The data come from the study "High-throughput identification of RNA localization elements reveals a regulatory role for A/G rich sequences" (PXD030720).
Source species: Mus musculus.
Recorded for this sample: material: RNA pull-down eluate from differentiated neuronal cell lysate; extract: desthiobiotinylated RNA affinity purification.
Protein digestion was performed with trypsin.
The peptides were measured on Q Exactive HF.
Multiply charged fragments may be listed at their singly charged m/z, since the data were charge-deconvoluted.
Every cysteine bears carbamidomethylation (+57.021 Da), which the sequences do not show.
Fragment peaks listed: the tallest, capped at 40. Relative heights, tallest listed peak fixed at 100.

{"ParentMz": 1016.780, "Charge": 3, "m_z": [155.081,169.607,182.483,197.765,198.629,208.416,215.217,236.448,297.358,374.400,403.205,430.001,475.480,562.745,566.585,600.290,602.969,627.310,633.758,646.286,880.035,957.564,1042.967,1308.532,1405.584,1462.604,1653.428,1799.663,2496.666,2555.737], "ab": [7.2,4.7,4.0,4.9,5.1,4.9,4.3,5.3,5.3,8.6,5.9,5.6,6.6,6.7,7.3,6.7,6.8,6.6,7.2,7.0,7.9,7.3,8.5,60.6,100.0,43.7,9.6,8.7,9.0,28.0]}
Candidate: GAINMGDAFSPAPAGTQGPPPMM(ox)GMNMNNR
Posterior probability: 0.20
Other possibilities: GAINMGDAFSPAPAGTQGPPPM(ox)MGMNMNNR [0.15]; GAINMGDAFSPAPAGTQGPPPMMGM(ox)NMNNR [0.15]; GAINMGDAFSPAPAGTQGPPPMMGMNM(ox)NNR [0.10]
Localization is not certain.
Labelled peaks, taking the likeliest candidate: y12 = 1405.58 | y11 = 1308.53 | y13 = 1462.60 | y20(2+) = 1042.97 | GP internal = 155.08 | y3 = 403.21